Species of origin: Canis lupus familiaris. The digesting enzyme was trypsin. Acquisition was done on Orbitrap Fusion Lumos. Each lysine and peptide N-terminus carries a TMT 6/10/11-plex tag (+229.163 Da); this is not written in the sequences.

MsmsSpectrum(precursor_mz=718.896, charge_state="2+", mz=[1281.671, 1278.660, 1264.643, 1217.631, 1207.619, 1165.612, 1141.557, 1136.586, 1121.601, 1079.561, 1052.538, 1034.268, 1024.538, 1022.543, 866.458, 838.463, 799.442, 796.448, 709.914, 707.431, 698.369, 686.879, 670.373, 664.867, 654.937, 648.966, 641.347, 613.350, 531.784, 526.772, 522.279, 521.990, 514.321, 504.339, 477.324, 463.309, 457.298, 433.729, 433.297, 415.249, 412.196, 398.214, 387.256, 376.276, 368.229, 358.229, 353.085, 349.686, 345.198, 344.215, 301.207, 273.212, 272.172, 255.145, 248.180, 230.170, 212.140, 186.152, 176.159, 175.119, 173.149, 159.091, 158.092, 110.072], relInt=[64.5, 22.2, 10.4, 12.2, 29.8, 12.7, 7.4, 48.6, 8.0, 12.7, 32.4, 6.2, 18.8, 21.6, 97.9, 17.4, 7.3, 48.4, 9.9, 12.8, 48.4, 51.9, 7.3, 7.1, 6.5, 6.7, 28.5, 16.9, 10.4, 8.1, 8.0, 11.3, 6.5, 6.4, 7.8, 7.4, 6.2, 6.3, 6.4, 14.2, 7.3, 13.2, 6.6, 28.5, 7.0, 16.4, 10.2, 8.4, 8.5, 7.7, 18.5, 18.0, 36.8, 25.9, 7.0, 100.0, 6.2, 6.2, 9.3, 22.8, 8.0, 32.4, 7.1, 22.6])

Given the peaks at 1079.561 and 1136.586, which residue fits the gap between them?
Spacing 57.025 -> glycine (G), residue mass 57.021.

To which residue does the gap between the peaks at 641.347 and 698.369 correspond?
The residue matching the gap of 57.022 is glycine (G), residue mass 57.021.

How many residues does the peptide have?
12 residues in total.

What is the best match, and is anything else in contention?
AGGPEGPAWLPR (almost certain, 99%)

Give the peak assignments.
y1: 175.119
y2: 272.172
y7: 796.448
y9: 1022.543
y10: 1079.561
y11: 1136.586
b1: 301.207
b2: 358.229
b3: 415.249
b5: 641.347
b6: 698.369
b8: 866.458
b9: 1052.538
b10: 1165.612
y1-NH3: 158.092
y2-NH3: 255.145
y3-NH3: 368.229
a1: 273.212
a3: 387.256
a5: 613.350
a6: 670.373
a8: 838.463
a9: 1024.538
internal GPAW: 412.196
Imm-W: 159.091
intact tag: 230.170